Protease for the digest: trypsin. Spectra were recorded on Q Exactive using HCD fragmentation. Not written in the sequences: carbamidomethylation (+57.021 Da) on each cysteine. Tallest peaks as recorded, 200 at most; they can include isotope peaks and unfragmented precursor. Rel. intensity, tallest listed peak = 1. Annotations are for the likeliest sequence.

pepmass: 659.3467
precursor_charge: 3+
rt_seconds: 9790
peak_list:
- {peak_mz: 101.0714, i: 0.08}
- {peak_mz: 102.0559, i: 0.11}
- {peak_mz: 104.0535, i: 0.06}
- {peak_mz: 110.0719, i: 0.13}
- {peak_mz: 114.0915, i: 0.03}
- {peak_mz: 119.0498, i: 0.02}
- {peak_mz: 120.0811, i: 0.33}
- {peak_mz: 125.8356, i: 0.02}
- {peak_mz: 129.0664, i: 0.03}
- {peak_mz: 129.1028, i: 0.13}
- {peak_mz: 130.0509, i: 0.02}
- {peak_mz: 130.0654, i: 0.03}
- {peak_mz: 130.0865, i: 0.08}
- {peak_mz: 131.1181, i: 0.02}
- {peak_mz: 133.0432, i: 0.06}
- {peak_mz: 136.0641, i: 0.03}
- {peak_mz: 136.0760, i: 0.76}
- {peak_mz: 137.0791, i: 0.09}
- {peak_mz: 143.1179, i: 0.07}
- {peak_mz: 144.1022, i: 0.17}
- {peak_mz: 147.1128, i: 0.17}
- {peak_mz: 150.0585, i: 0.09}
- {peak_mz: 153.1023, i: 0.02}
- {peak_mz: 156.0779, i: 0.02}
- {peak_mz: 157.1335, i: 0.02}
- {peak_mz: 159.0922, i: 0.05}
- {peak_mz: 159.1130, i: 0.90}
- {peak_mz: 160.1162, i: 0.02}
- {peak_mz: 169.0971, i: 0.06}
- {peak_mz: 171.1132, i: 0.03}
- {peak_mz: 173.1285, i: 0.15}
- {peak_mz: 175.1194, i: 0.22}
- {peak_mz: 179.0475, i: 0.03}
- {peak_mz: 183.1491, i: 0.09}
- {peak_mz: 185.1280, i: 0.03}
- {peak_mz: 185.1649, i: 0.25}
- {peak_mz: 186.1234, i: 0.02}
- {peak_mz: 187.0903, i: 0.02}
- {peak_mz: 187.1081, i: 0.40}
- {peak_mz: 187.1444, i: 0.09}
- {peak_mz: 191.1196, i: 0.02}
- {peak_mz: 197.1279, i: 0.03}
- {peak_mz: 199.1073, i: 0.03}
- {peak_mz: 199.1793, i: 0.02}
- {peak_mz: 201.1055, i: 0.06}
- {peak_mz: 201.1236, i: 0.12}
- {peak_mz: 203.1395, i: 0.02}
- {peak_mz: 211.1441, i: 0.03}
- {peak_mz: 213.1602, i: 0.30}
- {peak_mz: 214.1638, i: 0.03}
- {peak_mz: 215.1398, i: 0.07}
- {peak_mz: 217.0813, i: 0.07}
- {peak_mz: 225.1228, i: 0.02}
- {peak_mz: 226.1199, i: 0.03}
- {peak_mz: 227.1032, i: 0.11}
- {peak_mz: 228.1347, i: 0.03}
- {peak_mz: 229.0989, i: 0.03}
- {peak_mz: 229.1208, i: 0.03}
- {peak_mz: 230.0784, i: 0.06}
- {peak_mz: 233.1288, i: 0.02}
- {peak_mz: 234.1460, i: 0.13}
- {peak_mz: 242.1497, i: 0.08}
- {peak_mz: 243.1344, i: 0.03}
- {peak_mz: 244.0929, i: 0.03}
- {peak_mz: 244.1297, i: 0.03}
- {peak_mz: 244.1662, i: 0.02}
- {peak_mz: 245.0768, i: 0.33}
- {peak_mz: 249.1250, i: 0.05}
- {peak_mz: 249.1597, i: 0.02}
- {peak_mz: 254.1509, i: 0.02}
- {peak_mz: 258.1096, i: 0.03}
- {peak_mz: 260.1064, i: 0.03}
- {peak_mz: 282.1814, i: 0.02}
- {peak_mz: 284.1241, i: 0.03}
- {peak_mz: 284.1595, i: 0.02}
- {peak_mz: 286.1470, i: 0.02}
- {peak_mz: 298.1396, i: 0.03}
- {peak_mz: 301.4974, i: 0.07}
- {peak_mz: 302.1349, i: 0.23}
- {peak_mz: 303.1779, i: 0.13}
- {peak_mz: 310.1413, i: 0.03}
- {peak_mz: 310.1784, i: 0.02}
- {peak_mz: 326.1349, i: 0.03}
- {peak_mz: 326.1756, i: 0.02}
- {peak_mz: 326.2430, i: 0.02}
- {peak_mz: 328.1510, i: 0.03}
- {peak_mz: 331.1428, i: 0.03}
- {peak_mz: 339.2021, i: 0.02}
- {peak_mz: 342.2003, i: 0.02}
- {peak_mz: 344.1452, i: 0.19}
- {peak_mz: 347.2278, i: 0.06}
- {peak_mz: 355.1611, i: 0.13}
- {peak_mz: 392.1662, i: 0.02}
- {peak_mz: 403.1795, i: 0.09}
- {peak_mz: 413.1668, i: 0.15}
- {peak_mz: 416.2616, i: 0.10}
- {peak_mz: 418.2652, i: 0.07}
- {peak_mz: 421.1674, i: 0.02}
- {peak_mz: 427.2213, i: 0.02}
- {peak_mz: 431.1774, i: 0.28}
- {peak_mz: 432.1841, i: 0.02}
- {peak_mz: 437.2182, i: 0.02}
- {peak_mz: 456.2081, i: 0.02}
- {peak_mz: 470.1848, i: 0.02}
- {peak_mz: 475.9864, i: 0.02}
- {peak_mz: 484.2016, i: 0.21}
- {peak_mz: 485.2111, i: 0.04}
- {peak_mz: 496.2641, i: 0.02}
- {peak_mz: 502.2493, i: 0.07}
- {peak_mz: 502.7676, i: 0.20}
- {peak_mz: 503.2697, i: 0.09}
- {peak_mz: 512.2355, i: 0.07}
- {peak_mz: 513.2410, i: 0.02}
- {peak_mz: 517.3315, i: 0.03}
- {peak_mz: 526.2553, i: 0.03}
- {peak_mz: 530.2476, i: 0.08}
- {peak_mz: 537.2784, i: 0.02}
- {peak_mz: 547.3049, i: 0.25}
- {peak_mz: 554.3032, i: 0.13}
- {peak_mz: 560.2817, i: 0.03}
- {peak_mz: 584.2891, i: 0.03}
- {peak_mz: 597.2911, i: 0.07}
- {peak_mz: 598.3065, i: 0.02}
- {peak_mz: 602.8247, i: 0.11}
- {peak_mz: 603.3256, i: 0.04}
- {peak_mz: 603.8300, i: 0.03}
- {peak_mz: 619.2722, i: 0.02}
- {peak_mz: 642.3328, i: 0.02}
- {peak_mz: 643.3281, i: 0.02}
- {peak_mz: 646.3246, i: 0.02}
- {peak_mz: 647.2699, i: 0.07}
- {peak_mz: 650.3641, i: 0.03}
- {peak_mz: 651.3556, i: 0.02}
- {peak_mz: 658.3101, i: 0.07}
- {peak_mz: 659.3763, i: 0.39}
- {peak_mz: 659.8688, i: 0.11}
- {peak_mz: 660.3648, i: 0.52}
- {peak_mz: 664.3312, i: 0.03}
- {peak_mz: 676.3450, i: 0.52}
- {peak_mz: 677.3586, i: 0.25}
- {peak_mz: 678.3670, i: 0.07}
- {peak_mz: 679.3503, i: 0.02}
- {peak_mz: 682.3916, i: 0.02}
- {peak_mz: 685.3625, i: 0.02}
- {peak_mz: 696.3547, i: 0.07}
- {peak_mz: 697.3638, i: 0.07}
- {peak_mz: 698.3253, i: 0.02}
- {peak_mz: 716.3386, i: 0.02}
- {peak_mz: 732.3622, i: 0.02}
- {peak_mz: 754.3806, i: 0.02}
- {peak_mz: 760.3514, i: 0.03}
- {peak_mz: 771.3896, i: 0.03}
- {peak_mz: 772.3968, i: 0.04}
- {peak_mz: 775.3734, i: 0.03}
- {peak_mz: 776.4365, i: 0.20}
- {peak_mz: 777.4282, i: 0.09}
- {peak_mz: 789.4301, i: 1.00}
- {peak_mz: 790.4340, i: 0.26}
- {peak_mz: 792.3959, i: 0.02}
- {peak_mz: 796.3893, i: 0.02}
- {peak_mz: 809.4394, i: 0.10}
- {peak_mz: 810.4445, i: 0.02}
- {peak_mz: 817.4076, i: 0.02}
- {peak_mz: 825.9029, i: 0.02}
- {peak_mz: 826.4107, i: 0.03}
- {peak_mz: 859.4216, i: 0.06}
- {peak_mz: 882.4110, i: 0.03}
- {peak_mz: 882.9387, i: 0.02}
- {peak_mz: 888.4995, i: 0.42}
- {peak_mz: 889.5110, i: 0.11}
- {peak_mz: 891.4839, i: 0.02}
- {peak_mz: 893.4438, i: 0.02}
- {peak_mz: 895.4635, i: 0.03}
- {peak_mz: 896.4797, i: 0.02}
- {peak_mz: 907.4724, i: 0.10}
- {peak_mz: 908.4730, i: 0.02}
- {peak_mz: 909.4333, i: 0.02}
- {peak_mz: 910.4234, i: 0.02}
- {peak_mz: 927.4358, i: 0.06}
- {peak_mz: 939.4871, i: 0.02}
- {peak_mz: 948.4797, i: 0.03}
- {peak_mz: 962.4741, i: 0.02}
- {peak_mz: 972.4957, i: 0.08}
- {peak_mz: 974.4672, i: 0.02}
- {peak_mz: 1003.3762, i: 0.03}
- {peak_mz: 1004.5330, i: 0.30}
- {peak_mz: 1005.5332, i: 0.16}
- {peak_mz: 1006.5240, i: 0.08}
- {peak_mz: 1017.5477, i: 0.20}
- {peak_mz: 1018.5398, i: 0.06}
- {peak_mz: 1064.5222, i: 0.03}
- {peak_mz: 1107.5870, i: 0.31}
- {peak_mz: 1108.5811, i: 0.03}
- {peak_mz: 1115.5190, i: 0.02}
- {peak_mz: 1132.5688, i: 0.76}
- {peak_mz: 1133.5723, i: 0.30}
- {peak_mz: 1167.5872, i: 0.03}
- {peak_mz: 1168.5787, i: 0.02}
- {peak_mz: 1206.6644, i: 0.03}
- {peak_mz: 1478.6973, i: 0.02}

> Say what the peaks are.
Y immonium 136.0760; y(9) 1004.5330; b(2) 213.1602; a(2) 185.1649; y(6) 677.3586; internal-PEQE 484.2016; y(9)(2+) 502.7676; y(7) 776.4365; y(1) 147.1128; y(9) iso1 1005.5332; internal-PEQ 355.1611; y(1)-H2O 129.1028; y(2) 234.1460; y(4)-NH3(2+) 201.1236; E immonium 102.0559; y(8) 907.4724; b(7) 809.4394; y(9)(2+) iso1 503.2697; Y immonium iso1 137.0791; y(1)-NH3 130.0865; Q immonium 101.0714; b(8) 972.4957; internal-PEQEY 647.2699; y(4) 418.2652; y(6) iso1 678.3670; M immonium 104.0535; y(3) 347.2278; C(cam) immonium 133.0432; y(14)(2+) iso1 826.4107; y(10) 1167.5872; y(10)(2+) 584.2891; b(2) iso1 214.1638; internal-CVA 331.1428; y(5) 517.3315; y(8) iso1 908.4730; b(7) iso1 810.4445; y(14)(2+) 825.9029; internal-YPM 392.1662; b(3) 326.2430

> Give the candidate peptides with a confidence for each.
1. LVIPEQEYPMVCVAISK: 0.99

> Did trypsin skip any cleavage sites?
Missed cleavages: none.

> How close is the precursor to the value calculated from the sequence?
Theoretical m/z 659.3459; mass error +1.2 ppm.

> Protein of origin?
Mitogen-activated protein kinase kinase kinase kinase 5 (MAP4K5, Q9Y4K4, Homo sapiens), residues 678 to 694; it is shared, with other genes numbering 5.

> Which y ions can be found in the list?
y1, y2, y3, y4, y5, y6, y7, y8, y9, y10 and y14.